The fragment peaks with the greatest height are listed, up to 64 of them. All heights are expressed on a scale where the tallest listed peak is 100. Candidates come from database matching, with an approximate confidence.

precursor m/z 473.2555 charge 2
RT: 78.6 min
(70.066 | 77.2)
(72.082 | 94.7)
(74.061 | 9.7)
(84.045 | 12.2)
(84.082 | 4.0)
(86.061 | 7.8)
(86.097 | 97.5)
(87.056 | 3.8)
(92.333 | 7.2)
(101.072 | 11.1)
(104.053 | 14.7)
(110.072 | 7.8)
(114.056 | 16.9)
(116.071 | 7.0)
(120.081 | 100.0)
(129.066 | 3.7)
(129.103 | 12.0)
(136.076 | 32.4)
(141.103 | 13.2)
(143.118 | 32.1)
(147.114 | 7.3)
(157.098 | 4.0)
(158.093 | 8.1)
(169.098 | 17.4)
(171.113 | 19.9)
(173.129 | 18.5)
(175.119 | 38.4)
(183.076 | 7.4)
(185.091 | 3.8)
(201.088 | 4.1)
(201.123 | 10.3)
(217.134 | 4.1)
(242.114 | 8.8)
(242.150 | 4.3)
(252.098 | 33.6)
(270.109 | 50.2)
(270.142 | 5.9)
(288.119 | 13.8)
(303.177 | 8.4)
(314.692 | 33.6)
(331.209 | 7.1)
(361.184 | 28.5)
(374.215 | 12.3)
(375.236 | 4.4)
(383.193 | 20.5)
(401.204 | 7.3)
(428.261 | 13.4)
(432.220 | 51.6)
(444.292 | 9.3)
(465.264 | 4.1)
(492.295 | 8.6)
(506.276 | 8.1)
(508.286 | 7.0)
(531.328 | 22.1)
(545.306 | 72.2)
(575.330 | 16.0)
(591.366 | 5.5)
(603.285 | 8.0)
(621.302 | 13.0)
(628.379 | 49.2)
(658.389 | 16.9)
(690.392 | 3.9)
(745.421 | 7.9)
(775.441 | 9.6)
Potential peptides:
#1 [Acetyl]-ASSLLAGER 99%
PTMs: acetylation on the N-terminus; Elemental formula: C39H68N12O15; Theoretical neutral mass: 944.4927 Da; Backbone bonds with an ion: 7 of 8; Neutral mass: 944.496 Da; Stretches of unproven order: G7-E8
Peak assignments:
- imm(L/I), 86.097
- y5, 545.306
- y4, 432.220
- b3-H2O, 270.109
- y1, 175.119
- y3, 361.184
- b4-H2O, 383.193
- y6, 658.389
- b1, 114.056
- b3, 288.119
- imm(E-H2O), 84.045
- y1-NH3, 158.093
- y7, 745.421
- a1, 86.061
- b2-H2O, 183.076
- b4, 401.204
- internal LAG, 242.150
- b2, 201.088

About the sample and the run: Sampled organism(s): Mus musculus. Sample conditions: strain: RENCA; tumor type: renal cancer; extract: membrane-enriched fraction. Peptides were generated by digestion with trypsin. Which instrument and fragmentation? Q Exactive and HCD.